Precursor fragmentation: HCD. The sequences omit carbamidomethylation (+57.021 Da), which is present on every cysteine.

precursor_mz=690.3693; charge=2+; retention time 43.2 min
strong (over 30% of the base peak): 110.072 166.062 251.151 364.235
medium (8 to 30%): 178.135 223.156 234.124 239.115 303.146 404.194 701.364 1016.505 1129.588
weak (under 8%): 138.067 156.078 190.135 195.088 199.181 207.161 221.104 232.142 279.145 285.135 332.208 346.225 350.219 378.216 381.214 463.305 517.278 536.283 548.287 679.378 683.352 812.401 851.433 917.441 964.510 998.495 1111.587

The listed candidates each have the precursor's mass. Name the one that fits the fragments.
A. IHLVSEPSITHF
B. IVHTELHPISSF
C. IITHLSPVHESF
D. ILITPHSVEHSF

Selected: A, IHLVSEPSITHF. The b and y ions that match come to 11 for A, 1 for B, 0 for C and 0 for D.

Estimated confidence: 0.99
Annotated peaks: 303.15 y2, 404.19 y3, 517.28 y4, 701.36 y6, 917.44 y8, 1016.51 y9, 1129.59 y10, 251.15 b2, 364.24 b3, 463.31 b4, 679.38 b6, 285.14 y2-18, 683.35 y6-18, 812.40 y7-18, 998.50 y9-18, 1111.59 y10-18, 346.23 b3-18, 223.16 a2, 221.10 int(TH-18), 239.12 int(TH), 350.22 int(HLV), 536.28 int(PSITH), 110.07 immonium H